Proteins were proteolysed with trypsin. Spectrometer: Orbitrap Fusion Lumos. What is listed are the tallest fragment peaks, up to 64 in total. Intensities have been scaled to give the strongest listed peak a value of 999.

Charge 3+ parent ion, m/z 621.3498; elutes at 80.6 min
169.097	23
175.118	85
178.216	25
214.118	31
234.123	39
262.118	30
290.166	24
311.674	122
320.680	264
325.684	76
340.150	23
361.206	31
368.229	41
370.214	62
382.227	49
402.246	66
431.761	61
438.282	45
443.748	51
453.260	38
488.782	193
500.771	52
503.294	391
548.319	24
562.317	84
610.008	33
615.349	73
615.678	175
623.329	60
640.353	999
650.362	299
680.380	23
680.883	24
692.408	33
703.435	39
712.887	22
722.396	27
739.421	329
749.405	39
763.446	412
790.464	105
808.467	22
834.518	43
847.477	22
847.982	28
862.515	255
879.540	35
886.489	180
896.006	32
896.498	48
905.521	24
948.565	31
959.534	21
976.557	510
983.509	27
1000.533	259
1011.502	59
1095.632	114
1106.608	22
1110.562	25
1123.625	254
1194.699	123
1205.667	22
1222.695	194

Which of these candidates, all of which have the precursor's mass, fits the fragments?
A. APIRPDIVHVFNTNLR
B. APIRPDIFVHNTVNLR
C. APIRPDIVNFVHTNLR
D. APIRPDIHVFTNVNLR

Option: C; peptide: APIRPDIVNFVHTNLR. The counts of b and y ions that match are 17 for A, 11 for B, 28 for C and 12 for D.

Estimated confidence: 99%
Fragment matches: 175.118 y(1) +R | 402.246 y(3) +NL | 503.294 y(4) +T | 640.353 y(5) +H | 320.680 y(5) 2+ | 739.421 y(6) +V | 370.214 y(6) 2+ | 886.489 y(7) +F | 443.748 y(7) 2+ | 1000.533 y(8) +N | 500.771 y(8) 2+ | 712.887 y(12) 2+ | 847.477 y(14) 2+ +IR | 896.006 y(15) 2+ +P | 169.097 b(2) +AP | 438.282 b(4) +IR | 650.362 b(6) +PD | 325.684 b(6) 2+ | 763.446 b(7) +I | 382.227 b(7) 2+ | 862.515 b(8) +V | 431.761 b(8) 2+ | 976.557 b(9) +N | 488.782 b(9) 2+ | 1123.625 b(10) +F | 562.317 b(10) 2+ | 1222.695 b(11) +V | 680.380 b(12) 2+ +H | 623.329 y(5)-NH3 | 311.674 y(5)-H2O 2+ | 722.396 y(6)-NH3 | 361.206 y(6)-H2O 2+ | 983.509 y(8)-NH3 | 959.534 b(9)-NH3 | 1106.608 b(10)-NH3 | 1205.667 b(11)-NH3 | 834.518 a(8) | 948.565 a(9) | 1095.632 a(10) | 1194.699 a(11) | 615.349 prec-H2O 3+ | 615.678 prec-NH3 3+ | 214.118 int VN | 234.123 int NF-CO | 262.118 int NF | 692.408 int PIRPDI | 680.883 b(12) 2+ isotope | 847.982 y(14) 2+ isotope